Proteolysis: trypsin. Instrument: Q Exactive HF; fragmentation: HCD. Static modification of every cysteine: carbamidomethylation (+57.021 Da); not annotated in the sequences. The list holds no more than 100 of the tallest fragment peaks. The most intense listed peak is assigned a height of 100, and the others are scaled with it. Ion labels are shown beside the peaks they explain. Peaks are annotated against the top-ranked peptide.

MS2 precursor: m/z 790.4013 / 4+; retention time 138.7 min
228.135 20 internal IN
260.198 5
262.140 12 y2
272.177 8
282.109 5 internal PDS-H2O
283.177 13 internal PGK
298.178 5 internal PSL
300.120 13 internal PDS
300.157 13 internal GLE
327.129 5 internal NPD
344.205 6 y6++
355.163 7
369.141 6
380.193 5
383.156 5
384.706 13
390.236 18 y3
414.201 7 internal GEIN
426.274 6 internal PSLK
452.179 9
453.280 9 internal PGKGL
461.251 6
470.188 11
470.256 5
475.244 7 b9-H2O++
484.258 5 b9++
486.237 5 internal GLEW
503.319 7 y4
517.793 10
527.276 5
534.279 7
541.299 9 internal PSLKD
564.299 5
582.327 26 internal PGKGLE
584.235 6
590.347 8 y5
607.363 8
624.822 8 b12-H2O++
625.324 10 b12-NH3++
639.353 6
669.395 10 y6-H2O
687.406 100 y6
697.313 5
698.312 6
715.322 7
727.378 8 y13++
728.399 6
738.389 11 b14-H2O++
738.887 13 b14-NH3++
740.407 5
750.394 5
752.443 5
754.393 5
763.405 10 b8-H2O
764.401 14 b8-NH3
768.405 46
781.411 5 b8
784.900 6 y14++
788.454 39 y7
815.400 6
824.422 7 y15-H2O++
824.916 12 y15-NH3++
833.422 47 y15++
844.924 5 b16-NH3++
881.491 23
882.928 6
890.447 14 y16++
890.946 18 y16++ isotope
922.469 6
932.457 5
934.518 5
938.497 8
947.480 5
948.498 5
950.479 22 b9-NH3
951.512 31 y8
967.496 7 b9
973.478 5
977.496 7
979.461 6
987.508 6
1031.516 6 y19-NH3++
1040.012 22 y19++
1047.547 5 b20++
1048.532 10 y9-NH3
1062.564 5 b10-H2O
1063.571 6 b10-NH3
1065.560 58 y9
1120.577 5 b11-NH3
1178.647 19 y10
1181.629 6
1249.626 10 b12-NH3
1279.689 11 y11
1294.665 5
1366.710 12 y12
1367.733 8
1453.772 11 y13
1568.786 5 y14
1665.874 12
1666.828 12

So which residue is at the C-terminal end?
K (lysine).

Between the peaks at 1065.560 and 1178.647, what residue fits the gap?
Measured gap 113.087 versus residue mass 113.084: a match to leucine or isoleucine (L/I).

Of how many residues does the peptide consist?
Number of residues: 29.

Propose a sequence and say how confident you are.
QAPGKGLEWIGEINPDSSTINYTPSLKDK
Assignment confidence: 90%

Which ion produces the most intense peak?
At m/z 687.406 the ion is y6, which denotes the last 6 residues (PSLKDK), charge 1+.